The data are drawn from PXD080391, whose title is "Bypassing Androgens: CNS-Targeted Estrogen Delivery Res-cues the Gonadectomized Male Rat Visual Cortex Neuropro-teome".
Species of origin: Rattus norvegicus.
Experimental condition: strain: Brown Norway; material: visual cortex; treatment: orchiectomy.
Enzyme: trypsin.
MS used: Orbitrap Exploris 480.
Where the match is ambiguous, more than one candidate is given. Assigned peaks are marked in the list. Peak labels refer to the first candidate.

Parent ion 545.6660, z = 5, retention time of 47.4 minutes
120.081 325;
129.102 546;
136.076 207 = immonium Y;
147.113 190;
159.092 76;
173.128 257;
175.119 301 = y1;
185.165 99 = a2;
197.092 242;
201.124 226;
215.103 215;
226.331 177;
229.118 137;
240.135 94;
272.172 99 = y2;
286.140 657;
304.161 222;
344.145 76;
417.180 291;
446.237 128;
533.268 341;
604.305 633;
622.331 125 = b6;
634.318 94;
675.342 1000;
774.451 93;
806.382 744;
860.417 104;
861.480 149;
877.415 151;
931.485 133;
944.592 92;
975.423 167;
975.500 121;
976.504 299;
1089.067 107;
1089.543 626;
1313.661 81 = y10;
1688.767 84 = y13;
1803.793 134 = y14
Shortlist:
  LVHGSQVSLDMEDHQDQEYIKPR - high
Modified residues: none; Mass error: -1.4 ppm; Intensity explained: 11%; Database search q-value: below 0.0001; Protein match: UBX domain-containing protein 2B (Ubxn2b, P0C627); Protein's organism: Rattus norvegicus